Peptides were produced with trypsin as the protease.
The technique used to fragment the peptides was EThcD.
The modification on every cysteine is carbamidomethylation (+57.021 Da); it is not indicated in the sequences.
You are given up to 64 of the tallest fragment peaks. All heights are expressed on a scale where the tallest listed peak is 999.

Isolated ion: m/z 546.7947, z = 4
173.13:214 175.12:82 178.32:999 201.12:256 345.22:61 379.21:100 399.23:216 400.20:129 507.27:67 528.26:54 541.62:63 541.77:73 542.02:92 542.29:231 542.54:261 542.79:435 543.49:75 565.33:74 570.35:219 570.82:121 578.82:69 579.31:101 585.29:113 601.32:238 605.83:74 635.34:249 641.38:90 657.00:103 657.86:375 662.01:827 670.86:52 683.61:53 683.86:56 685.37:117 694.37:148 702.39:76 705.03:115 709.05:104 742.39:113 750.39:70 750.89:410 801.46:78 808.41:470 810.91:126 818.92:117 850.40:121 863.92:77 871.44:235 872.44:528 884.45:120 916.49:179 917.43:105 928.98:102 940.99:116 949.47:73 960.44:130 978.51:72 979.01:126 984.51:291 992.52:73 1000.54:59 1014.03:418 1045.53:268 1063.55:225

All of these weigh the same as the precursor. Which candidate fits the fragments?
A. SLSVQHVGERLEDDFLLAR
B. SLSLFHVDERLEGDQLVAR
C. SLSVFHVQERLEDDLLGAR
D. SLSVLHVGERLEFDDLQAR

Candidate B: SLSLFHVDERLEGDQLVAR. The counts of b, y, c and z ions that match are 10 for A, 33 for B, 11 for C and 9 for D.

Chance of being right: 0.90
Peak labels:
mz,ion
175.12,y1
345.22,y3
1000.54,y9
578.82,y10++
750.39,y13++
818.92,y14++
992.52,y17++
662.01,y17+++
570.35,z5
742.39,z7
871.44,z8
984.51,z9
570.82,z10++
635.34,z11++
810.91,z14++
884.45,z15++
940.99,z16++
694.37,z18+++
201.12,b2
863.92,b15++
565.33,c5
702.39,c6
801.46,c7
916.49,c8
1045.53,c9
601.32,c10++
657.86,c11++
750.89,c13++
808.41,c14++
872.44,c15++
928.98,c16++
978.51,c17++
1014.03,c18++
173.13,a2
542.29,precursor-H2O++++
542.54,precursor-NH3++++
399.23,int ERL
542.79,precursor-NH3++++ isotope
979.01,c17++ isotope